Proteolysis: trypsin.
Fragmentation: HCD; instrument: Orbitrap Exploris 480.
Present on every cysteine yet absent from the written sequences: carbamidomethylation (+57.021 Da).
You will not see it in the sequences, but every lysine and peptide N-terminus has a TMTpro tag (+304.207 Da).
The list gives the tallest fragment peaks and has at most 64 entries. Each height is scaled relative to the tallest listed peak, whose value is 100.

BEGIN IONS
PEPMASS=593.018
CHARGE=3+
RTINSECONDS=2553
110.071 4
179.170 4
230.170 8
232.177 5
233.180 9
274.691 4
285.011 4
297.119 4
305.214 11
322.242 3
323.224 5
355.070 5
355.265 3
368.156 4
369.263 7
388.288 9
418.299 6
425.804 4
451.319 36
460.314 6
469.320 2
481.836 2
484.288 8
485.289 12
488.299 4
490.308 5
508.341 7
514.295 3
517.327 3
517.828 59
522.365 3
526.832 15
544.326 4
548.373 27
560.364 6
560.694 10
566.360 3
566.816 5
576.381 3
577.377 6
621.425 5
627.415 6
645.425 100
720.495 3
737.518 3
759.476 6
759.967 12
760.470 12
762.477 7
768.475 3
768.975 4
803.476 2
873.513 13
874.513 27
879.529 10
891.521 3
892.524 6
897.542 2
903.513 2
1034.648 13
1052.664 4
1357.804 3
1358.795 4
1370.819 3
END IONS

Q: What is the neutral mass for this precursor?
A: 1776.032 Da, found by subtracting 1.00728 from the m/z and multiplying the difference by 3.

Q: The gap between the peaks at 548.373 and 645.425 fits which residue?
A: A gap of 97.052 fits proline (P), residue mass 97.053.

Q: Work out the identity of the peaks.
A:
274.691 → y2^2+
305.214 → intact tag
369.263 → b1^2+
425.804 → b2^2+
451.319 → y1
460.314 → b3-H3PO4^2+
517.828 → b4-H3PO4^2+
548.373 → y2
560.364 → precursor-H3PO4^3+
560.694 → precursor-H3PO4^3+ iso1
566.360 → b5-H3PO4^2+
566.816 → b4^2+
627.415 → y3-H2O
645.425 → y3
737.518 → b1
1034.648 → b4-H3PO4

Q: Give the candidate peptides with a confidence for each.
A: KLS(ph)DPPK, 98%

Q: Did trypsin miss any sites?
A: The sequence shows 1: after K1.

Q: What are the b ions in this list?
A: b1, b2 and b4.

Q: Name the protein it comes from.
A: N-lysine methyltransferase SMYD2 (SMYD2, Q9NRG4), residues 281 to 287.